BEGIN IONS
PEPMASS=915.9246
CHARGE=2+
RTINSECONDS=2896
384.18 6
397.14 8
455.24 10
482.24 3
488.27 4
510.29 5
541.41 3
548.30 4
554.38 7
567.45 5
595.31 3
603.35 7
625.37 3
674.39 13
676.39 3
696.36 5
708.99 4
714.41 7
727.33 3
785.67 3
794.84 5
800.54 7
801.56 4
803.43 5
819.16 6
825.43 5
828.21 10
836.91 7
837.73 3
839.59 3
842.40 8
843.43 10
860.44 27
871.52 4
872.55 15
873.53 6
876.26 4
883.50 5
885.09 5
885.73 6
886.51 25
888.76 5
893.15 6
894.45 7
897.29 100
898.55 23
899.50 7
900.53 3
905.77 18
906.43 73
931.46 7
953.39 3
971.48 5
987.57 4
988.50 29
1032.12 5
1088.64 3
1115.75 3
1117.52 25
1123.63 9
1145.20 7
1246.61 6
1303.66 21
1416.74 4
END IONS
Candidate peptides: {"ELGDLGEEGAGEADELAR": "very strong"}
Mass error: +3.7 ppm; Intensity explained: 43%; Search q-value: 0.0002; From protein: Lon protease (lon, A0A1E7YVH2); Location: 249-266; Organism: Acidithiobacillus caldus; Neutral mass: 1829.835 Da; Order not shown by the fragments: E1-L2, G3-D4, E15-R18
What each peak is: 488.27 is y4; 603.35 is y5; 674.39 is y6; 803.43 is y7; 860.44 is y8; 931.46 is y9; 988.50 is y10; 1117.52 is y11; 1246.61 is y12; 1303.66 is y13; 1416.74 is y14; 708.99 is y14^2+; 794.84 is y16^2+; 714.41 is b7; 843.43 is b8; 397.14 is b4-H2O; 510.29 is b5-H2O; 567.45 is b6-H2O; 696.36 is b7-H2O; 825.43 is b8-H2O; 953.39 is b10-H2O; 906.43 is p-H2O^2+

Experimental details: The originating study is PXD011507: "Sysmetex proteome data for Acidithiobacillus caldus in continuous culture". The biological material was derived from Acidithiobacillus caldus. Conditions of this sample: strain: DSM 8584; genome: GCF_000175575.2; setting: axenic continuous culture, 38 °C; medium: Mackintosh basal salt medium with 5 mM potassium tetrathionate, pH 2.0. Proteolytic enzyme: trypsin. Which instrument and fragmentation? LTQ Orbitrap Elite and CID. The fragment scans are low resolution (about ±0.5 m/z).